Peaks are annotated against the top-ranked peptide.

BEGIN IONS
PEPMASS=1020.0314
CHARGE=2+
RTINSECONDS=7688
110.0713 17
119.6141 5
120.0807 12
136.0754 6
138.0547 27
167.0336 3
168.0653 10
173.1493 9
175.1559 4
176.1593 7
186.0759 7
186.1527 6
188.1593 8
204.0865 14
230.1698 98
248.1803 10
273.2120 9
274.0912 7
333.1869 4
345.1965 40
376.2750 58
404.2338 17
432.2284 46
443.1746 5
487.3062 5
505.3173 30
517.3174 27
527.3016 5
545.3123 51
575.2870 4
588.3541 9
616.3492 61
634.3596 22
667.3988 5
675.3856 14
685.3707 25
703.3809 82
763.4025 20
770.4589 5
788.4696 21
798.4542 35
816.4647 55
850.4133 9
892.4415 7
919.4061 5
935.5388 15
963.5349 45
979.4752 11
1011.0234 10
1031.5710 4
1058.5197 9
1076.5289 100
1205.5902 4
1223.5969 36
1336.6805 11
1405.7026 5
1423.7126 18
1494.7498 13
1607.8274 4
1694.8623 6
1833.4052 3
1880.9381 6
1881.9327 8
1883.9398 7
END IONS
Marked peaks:
y(1) +K[TMT6plex] 376.2750
y(2) +E 505.3173
y(3) +E 634.3596
y(4) +E 763.4025
y(5) +E 892.4415
y(6) +S 979.4752
y(7) +P 1076.5289
y(8) +F 1223.5969
y(9) +L 1336.6805
y(10) +S 1423.7126
y(11) +A 1494.7498
y(12) +L 1607.8274
y(13) +S 1694.8623
b(1) +[TMT6plex]-D 345.1965
b(2) +S 432.2284
b(3) +L 545.3123
b(4) +A 616.3492
b(5) +S 703.3809
b(6) +L 816.4647
b(7) +F 963.5349
b(11) 1405.7026
y(2)-H2O 487.3062
y(7)-H2O 1058.5197
y(8)-H2O 1205.5902
b(3)-H2O 527.3016
b(5)-H2O 685.3707
b(6)-H2O 798.4542
a(2) 404.2338
a(3) 517.3174
a(4) 588.3541
a(5) 675.3856
a(6) 788.4696
a(7) 935.5388
precursor-H2O^2 1011.0234
internal PSEE 443.1746
immonium F 120.0807
whole tag 230.1698
Top hit: [TMT6plex]-DSLASLFPSEEEEK[TMT6plex] [0.99]
PTMs: a TMT 6/10/11-plex tag on the N-terminus and a TMT 6/10/11-plex tag on K14; Molecular formula: C84[13C]8H145N17[15N]2O32; Explained intensity: 83%; Protein: Kinesin light chain 3 (Klc3, Q91W40); Neutral mass: 2038.048 Da; Order not shown by the fragments: none

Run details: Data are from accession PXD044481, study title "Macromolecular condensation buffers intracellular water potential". Organism(s): Mus musculus. Recorded for this sample: material: primary lung fibroblasts; tmt channels: control, hypoosmotic, hyperosmotic, low temperature, high temperature (duplicates) mixed in one run. The protease used was trypsin. Tandem mass spectra were obtained on Q Exactive by means of HCD fragmentation.